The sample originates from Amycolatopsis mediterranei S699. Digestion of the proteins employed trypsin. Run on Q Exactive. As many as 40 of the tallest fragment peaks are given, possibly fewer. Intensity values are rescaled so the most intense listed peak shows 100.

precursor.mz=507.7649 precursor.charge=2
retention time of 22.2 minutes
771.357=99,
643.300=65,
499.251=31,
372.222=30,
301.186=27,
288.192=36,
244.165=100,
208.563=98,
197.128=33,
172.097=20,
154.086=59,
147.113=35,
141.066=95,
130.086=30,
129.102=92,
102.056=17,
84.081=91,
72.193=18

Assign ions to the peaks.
[(147.113, "y1 +K"), (244.165, "y2 +P"), (301.186, "y3 +G"), (372.222, "y4 +A"), (643.300, "b5"), (771.357, "b7 +AG"), (129.102, "y1-18"), (130.086, "y1-17"), (499.251, "precursor-17^2"), (84.081, "immonium K-17"), (102.056, "immonium E")]

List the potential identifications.
REDIEAGPK 99%

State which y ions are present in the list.
y1, y2, y3 and y4.

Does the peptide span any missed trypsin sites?
Uncut after R1; total 1.

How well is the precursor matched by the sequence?
The theoretical m/z is 507.7644, which gives an error of +1.1 ppm.